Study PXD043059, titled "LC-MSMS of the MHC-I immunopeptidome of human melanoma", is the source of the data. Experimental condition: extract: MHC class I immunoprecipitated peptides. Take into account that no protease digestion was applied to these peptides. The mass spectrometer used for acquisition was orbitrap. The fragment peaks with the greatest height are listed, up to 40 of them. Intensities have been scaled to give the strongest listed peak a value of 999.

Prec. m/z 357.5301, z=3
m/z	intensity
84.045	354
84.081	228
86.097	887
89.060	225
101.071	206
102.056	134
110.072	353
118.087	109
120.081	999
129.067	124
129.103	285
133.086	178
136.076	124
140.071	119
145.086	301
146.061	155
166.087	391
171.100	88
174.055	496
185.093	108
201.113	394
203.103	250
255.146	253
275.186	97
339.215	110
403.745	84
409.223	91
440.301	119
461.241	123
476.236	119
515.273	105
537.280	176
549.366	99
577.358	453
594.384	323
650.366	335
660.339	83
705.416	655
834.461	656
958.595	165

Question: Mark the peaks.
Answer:
y1 +F 166.087
b4 440.301
b5 +H 577.358
b6 +Q 705.416
b7 +E 834.461
b7-NH3++ 409.223
a5 549.366
immonium E-H2O 84.045
immonium L/I 86.097
immonium Q 101.071
immonium E 102.056
immonium H 110.072
immonium F 120.081

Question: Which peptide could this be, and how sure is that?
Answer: RLIGHQEAF
Conf.: very high